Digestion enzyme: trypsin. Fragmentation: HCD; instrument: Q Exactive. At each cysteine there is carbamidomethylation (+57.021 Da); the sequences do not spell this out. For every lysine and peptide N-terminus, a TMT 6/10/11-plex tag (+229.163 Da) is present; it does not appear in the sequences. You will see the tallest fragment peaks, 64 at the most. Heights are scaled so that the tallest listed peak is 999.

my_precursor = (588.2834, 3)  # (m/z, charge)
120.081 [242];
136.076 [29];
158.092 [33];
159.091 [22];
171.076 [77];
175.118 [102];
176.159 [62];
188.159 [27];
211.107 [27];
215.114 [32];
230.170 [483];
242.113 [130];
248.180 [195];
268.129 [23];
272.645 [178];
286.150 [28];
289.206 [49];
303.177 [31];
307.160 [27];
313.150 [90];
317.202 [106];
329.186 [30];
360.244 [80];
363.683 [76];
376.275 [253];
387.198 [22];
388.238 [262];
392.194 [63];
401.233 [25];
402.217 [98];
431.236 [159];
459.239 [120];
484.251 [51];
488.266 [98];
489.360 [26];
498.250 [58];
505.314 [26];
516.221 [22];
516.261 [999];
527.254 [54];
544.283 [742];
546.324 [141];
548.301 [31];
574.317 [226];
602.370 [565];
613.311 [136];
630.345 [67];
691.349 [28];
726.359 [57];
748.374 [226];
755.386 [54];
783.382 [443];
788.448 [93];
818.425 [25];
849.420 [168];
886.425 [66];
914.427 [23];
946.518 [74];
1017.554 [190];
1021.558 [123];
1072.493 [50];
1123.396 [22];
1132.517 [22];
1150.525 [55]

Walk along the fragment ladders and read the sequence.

Converting the precursor at m/z 588.2834 (3+) to neutral mass gives 1761.828 Da.

y series | from C-terminus | start H2O + H+ (19.018):
y1 175.118: +156.100 = R
y 303.177: +128.059 = possibly Q, or A + G (order not shown)
y 431.236: +128.059 = possibly Q, or A + G (order not shown)
y 544.283: +113.047 = P(+15.99)
y 691.349: +147.066 = F
y 748.374: +57.025 = G
y 849.420: +101.046 = T
y 1150.525: +301.105 = possibly D + W (order not shown)
Step from the last y ion to MH+: 612.31 = unidentified residues

From a start of one proton (1.007), the b ions read from the N-terminal end:
b2 402.217: +401.210 = possibly D + G, after taking off the terminal +229.16 (order not shown)
b3 459.239: +57.022 = G
b4 516.261: +57.022 = G
b5 613.311: +97.050 = P
b6 726.359: +113.048 = P(+15.99)
b7 783.382: +57.023 = G
b8 914.427: +131.045 = M
b10 1072.493: +158.066 = possibly A + S, or G + T (order not shown)

From these steps alone: (401.210 Da)GGPP(+15.99)GMTGFP(+15.99)(128.059 Da)(128.059 Da)R.

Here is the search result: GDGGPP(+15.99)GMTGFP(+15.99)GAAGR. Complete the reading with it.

401.210 Da is (+229.16)-GD, whose residues add up to 401.211.
128.059 Da is GA, whose residues add up to 128.059.
128.059 Da is AG, whose residues add up to 128.059.
The peptide's calculated mass is 1761.831 Da.

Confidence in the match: 90%
Interpreted peaks:
- y1+ +R, 175.118
- y3+ +AG, 303.177
- y5+ +GA, 431.236
- y6+ +P(+15.99), 544.283
- y6++, 272.645
- y7+ +F, 691.349
- y8+ +G, 748.374
- y9+ +T, 849.420
- y12+ +P(+15.99)GM, 1150.525
- b2+ +GD, 402.217
- b3+ +G, 459.239
- b4+ +G, 516.261
- b5+ +P, 613.311
- b6+ +P(+15.99), 726.359
- b7+ +G, 783.382
- b8+ +M, 914.427
- b10+ +TG, 1072.493
- y1-NH3+, 158.092
- y2-NH3+, 215.114
- y3-NH3+, 286.150
- y6-NH3+, 527.254
- y12-H2O+, 1132.517
- b4-H2O+, 498.250
- a4+, 488.266
- a7+, 755.386
- a8+, 886.425
- int P(+15.99)G, 171.076
- int PP(+15.99), 211.107
- int P(+15.99)GA, 242.113
- int GPP(+15.99), 268.129
- int P(+15.99)GAA, 313.150
- immonium F, 120.081
- tag ion, 230.170